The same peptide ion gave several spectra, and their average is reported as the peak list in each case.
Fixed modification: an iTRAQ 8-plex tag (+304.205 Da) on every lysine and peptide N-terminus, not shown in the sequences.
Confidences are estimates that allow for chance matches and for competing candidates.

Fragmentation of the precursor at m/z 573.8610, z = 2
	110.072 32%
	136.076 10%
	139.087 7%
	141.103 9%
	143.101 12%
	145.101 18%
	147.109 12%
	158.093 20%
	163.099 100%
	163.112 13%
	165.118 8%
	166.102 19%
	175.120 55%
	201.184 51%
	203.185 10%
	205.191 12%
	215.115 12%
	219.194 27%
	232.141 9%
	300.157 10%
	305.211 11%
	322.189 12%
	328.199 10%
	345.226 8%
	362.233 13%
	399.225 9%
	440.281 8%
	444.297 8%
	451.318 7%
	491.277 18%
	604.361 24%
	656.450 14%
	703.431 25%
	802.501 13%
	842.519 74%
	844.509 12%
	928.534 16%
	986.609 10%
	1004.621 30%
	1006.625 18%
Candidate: GELVVLGR
Match probability: 99%
Chemical formula: C44[13C]7H91N14[15N]O14; Monoisotopic mass: 1145.7075 Da; Bonds covered: 7 of 7
Interpreted peaks: y1-NH3 = 158.093, y1 = 175.120, y2-NH3 = 215.115, y2 = 232.141, whole tag = 305.211, y3-NH3 = 328.199, y3 = 345.226, b1 = 362.233, y4 = 444.297, b2 = 491.277, b3 = 604.361, y6 = 656.450, b4 = 703.431, b5 = 802.501

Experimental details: Species of origin: Escherichia coli. Fragmentation used: HCD.